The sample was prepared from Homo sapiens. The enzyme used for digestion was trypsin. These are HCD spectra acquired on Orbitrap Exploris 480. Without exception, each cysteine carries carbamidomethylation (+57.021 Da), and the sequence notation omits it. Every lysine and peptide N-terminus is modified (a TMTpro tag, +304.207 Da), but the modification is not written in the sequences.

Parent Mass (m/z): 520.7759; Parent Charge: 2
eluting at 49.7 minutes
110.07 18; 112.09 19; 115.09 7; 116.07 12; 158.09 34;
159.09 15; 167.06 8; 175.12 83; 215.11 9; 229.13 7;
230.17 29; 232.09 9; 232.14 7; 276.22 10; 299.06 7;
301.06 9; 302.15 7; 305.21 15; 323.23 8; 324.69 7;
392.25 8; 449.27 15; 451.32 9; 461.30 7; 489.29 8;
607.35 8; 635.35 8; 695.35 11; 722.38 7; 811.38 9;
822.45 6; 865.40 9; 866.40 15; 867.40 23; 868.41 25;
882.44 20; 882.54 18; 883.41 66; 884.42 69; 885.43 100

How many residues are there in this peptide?
7 residues long.

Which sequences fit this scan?
SGWSSGR
Estimated probability: 99%

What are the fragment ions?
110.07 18 unassigned; 112.09 19 Imm-R-NH3; 115.09 7 unassigned; 116.07 12 unassigned; 158.09 34 y(1)-NH3;
159.09 15 Imm-W; 167.06 8 unassigned; 175.12 83 y(1); 215.11 9 y(2)-NH3; 229.13 7 unassigned;
230.17 29 unassigned; 232.09 9 unassigned; 232.14 7 y(2); 276.22 10 unassigned; 299.06 7 unassigned;
301.06 9 unassigned; 302.15 7 y(3)-NH3; 305.21 15 intact tag; 323.23 8 unassigned; 324.69 7 unassigned;
392.25 8 b(1); 449.27 15 b(2); 451.32 9 unassigned; 461.30 7 unassigned; 489.29 8 unassigned;
607.35 8 a(3); 635.35 8 b(3); 695.35 11 unassigned; 722.38 7 b(4); 811.38 9 unassigned;
822.45 6 unassigned; 865.40 9 unassigned; 866.40 15 unassigned; 867.40 23 unassigned; 868.41 25 unassigned;
882.44 20 unassigned; 882.54 18 unassigned; 883.41 66 unassigned; 884.42 69 unassigned; 885.43 100 unassigned

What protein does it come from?
ATP-dependent RNA helicase DDX50 (DDX50, Q9BQ39), residues 680 to 686.